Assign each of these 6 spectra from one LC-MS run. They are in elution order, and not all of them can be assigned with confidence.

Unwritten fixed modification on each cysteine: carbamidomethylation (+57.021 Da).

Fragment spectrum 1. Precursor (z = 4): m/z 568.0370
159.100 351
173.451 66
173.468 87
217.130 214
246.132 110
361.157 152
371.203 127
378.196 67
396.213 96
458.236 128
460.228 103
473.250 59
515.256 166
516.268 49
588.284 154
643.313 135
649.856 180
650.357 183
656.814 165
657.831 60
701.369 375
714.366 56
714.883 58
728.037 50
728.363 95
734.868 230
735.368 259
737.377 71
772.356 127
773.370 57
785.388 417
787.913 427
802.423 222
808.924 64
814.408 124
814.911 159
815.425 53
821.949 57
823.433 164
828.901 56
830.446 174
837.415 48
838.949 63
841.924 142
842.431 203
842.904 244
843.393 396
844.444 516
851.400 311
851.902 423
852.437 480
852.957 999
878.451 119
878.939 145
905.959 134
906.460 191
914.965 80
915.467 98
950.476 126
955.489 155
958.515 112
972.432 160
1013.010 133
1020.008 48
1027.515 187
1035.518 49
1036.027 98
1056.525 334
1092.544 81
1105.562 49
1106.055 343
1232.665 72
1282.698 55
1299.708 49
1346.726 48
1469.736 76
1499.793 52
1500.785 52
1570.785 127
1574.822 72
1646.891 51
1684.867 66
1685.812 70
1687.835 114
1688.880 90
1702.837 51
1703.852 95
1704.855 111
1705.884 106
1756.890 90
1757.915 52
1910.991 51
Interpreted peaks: 159.100: z1; 217.130: c2; 246.132: z2; 361.157: z3; 371.203: c4; 458.236: c5; 460.228: z4; 515.256: c6; 588.284: z5; 643.313: c7; 649.856: z11++; 650.357: z11++ isotope; 656.814: c13++; 701.369: z6; 714.366: z12++; 728.037: z20+++; 734.868: c14++; 735.368: c14++ isotope; 772.356: c8; 785.388: c15++; 802.423: z7; 814.408: z14++; 814.911: z14++ isotope; 841.924: c16++; 842.431: c16++ isotope; 843.393: c9; 878.451: z15++; 905.959: c17++; 906.460: c17++ isotope; 950.476: z17++; 955.489: c18++; 958.515: z8; 972.432: c10; 1013.010: c19++; 1027.515: z19++; 1056.525: c20++; 1299.708: z11+H; 1499.793: z13+H; 1500.785: z13+H isotope; 1756.890: z15+H
Candidate peptides:
  AQGPSGQEAESPRRTLQVDSR (confident)

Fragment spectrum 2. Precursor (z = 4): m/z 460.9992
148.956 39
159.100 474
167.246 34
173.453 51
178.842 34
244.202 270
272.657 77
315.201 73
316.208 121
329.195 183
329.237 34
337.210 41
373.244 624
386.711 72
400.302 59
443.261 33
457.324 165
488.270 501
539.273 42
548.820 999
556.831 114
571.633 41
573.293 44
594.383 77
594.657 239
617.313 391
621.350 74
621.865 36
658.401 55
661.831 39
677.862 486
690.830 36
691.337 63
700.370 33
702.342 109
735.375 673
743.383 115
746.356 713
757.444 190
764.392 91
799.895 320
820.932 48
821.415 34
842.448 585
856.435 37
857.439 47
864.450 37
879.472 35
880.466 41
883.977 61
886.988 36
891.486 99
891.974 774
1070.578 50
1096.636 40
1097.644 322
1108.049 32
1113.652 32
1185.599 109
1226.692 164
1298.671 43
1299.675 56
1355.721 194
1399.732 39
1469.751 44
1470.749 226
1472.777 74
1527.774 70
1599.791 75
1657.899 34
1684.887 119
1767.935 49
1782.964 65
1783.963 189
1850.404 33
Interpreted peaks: 159.100: z1; 244.202: c2; 272.657: z5++; 315.201: z2; 316.208: z2+H; 329.195: z6++; 373.244: c3; 386.711: z7++; 443.261: z4; 488.270: c4; 548.820: z10++; 617.313: c5; 658.401: z6+H; 677.862: z12++; 700.370: c12++; 735.375: z13++; 746.356: c6; 764.392: c14++; 799.895: z14++; 842.448: c15++; 856.435: z15++; 1070.578: c9; 1096.636: z10; 1097.644: z10+H; 1185.599: c10; 1298.671: c11; 1299.675: c11 isotope; 1355.721: z12+H; 1399.732: c12; 1469.751: z13; 1470.749: c13; 1527.774: c14; 1599.791: z14+H
Candidate peptides:
  IIEDEEKPVDLTAGRR (confident)

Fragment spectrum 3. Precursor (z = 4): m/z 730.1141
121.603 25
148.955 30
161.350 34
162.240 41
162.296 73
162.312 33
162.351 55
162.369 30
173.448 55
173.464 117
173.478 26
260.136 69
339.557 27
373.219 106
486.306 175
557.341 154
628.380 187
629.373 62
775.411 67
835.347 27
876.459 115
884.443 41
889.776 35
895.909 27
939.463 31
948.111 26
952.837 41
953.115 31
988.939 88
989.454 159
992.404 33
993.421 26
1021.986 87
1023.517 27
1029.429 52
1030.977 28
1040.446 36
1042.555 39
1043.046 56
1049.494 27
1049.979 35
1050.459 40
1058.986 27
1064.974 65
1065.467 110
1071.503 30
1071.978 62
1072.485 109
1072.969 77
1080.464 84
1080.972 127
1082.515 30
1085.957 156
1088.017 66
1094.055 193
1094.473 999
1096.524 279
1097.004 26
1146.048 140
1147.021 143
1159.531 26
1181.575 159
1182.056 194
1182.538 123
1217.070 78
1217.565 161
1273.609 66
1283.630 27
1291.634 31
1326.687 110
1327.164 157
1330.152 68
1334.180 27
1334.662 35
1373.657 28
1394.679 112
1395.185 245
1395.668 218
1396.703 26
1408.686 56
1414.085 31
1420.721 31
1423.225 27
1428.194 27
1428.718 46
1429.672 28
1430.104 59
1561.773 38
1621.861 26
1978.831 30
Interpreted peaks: 260.136: z2; 373.219: z3; 486.306: z4; 557.341: z5; 628.380: z6; 775.411: z7; 835.347: c7; 876.459: z8; 884.443: z25+++; 1021.986: c19++; 1042.555: z20++; 1146.048: c21++; 1181.575: c22++; 1217.070: c23++; 1217.565: c23++ isotope; 1273.609: c24++; 1330.152: c25++; 1394.679: c26++; 1395.185: c26++ isotope
Candidate peptides:
  SYSTESYGASQTRPVSARPTM(+15.99)AALLEK (fairly confident)

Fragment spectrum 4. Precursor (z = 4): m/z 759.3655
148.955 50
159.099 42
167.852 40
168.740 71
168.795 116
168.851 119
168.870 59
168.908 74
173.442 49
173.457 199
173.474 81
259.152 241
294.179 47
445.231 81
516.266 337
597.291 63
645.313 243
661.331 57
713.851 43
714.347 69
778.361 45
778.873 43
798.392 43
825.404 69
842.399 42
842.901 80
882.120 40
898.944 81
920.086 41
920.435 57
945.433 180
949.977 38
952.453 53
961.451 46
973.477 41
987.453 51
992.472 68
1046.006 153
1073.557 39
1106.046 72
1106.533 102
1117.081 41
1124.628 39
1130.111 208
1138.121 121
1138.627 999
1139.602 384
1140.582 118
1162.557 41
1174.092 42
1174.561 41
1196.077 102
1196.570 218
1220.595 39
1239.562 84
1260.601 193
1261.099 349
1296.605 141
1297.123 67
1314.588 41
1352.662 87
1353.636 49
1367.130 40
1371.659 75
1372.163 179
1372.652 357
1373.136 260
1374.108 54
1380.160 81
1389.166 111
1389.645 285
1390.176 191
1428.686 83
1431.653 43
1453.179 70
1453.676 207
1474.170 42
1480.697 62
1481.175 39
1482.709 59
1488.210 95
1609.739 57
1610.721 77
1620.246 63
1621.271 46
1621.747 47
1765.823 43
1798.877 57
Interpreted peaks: 259.152: z2; 294.179: c2; 445.231: z3; 516.266: z4; 597.291: c5; 645.313: z5; 661.331: y5; 713.851: z11++; 714.347: z11++ isotope; 778.361: z12++; 798.392: y6; 825.404: c7; 842.399: z13++; 842.901: z13++ isotope; 898.944: z14++; 945.433: z7; 952.453: z24+++; 961.451: y7; 1046.006: c18++; 1106.046: z18++; 1162.557: z19++; 1196.077: c20++; 1196.570: c20++ isotope; 1239.562: c11; 1260.601: c21++; 1261.099: c21++ isotope; 1352.662: c12; 1371.659: z23++; 1372.163: z23++ isotope; 1389.166: c23++; 1453.179: c24++; 1453.676: c24++ isotope; 1480.697: c13; 1609.739: c14
Candidate peptides:
  YIDSTDLEPSTLQEEPVRYHEAWQK (confident)

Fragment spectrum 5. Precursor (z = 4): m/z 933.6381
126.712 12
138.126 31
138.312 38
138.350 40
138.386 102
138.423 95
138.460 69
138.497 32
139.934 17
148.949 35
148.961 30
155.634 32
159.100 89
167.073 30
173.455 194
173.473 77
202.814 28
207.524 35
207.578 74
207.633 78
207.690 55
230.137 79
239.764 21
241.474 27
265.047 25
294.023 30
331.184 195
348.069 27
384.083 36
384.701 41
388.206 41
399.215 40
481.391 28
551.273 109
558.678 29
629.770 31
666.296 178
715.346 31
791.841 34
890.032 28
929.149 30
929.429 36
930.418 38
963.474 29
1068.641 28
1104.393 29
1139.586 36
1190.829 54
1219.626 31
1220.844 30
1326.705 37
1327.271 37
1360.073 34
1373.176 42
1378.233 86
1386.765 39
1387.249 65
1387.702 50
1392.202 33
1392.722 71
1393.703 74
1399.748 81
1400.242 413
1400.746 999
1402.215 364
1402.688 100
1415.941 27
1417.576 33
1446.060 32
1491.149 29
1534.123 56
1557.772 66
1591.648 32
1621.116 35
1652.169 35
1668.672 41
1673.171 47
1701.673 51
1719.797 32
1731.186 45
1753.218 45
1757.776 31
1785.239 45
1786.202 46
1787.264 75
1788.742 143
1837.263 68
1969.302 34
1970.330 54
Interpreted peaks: 159.100: z1; 230.137: z2; 331.184: z3; 388.206: z4; 399.215: c3; 551.273: z5; 666.296: z6; 1534.123: c26++; 1591.648: c27++; 1673.171: c28++; 1701.673: c29++
Candidate peptides:
  FHPEPYGLEDDQRSMGYDDLDYGMMSDYGTAR (tentative)

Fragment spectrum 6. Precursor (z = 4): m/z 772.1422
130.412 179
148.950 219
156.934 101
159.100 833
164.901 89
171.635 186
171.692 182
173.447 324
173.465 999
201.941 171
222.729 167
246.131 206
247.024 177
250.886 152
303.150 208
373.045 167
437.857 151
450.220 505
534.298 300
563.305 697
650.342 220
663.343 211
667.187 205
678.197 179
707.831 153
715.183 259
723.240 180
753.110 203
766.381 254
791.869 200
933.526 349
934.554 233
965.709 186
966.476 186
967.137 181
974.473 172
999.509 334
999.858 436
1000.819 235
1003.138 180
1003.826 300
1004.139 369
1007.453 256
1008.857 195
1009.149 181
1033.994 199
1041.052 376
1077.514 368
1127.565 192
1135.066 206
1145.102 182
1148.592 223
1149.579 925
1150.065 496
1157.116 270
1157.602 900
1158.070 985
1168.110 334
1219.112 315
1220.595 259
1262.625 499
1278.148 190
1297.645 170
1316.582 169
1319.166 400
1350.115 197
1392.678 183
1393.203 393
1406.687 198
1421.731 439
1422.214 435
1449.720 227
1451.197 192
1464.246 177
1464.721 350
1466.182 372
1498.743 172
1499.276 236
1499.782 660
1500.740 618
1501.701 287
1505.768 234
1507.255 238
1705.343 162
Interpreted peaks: 159.100: z1; 246.131: z2; 303.150: z3; 450.220: z4; 534.298: c5; 563.305: z5; 650.342: z6; 663.343: c6; 933.526: z9; 966.476: z27+++; 1007.453: c9; 1033.994: c19++; 1077.514: c20++; 1219.112: c23++; 1262.625: c24++; 1319.166: c25++; 1421.731: y14; 1464.721: c28++
Candidate peptides:
  ATSTRECPSRPPQPVPNSSSLLGSLFGSR (fairly confident)

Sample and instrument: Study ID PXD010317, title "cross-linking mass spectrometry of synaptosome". This sample is of Mus musculus origin. Proteolysis was carried out with trypsin. The fragmentation method was ETD, and the measurements were made on LTQ Orbitrap Elite.